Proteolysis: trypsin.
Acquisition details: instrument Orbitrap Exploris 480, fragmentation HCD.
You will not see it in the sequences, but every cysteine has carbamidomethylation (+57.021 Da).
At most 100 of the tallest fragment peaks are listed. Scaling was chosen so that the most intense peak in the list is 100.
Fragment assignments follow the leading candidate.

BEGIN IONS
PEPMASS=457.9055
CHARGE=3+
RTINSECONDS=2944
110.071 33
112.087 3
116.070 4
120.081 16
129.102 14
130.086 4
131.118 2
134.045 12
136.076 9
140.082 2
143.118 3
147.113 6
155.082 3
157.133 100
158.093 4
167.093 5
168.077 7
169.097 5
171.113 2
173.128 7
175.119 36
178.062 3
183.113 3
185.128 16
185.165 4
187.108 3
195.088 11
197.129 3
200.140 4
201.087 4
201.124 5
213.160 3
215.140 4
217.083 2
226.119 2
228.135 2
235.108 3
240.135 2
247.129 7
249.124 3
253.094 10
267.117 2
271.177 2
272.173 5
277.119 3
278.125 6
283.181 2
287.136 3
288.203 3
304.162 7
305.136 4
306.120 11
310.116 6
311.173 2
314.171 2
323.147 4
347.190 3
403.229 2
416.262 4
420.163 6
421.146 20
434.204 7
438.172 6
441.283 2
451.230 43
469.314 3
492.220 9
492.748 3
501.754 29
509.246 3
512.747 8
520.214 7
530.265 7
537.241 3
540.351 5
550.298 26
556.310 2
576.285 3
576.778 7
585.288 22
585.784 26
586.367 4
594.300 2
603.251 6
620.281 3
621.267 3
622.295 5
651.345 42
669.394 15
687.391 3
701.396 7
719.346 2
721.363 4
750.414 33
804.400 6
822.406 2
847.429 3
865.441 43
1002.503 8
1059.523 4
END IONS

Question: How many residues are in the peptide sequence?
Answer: Number of residues: 12.

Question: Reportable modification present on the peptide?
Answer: No modifications to list.

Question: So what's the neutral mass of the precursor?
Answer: By the relation M = (m/z − 1.00728) × 3, M is 1370.695 Da.

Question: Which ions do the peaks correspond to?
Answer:
110.071 → immonium H
112.087 → immonium R-NH3
120.081 → immonium F
157.133 → a2
158.093 → y1-NH3
167.093 → internal-GH-CO
173.128 → internal-VT-CO
175.119 → y1
183.113 → internal-VT-H2O
185.128 → b2
195.088 → internal-GH
201.124 → internal-VT
226.119 → y3++
249.124 → internal-FE-CO
253.094 → internal-HD
277.119 → internal-FE
287.136 → y2-NH3
304.162 → y2
310.116 → internal-GHD
323.147 → internal-QGH
434.204 → y3-NH3
438.172 → internal-QGHD
451.230 → y3
492.748 → y8-H2O++
501.754 → y8++
530.265 → y9++
550.298 → y4
585.288 → y10-H2O++
585.784 → y10-NH3++
594.300 → y10++
622.295 → b6
651.345 → y5
721.363 → b7
750.414 → y6
804.400 → b8-H2O
822.406 → b8
847.429 → y7-H2O
865.441 → y7
1002.503 → y8
1059.523 → y9

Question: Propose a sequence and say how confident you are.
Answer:
1. AIQGHDVTVFER | 99%

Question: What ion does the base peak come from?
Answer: The ion at m/z 157.133 is a2, corresponding to the first 2 residues (AI), charge 1+, minus CO.

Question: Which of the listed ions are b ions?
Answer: b2, b6, b7 and b8.

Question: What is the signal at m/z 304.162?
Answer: The peak at m/z 304.162 belongs to y2, i.e. the last 2 residues (ER), charge 1+.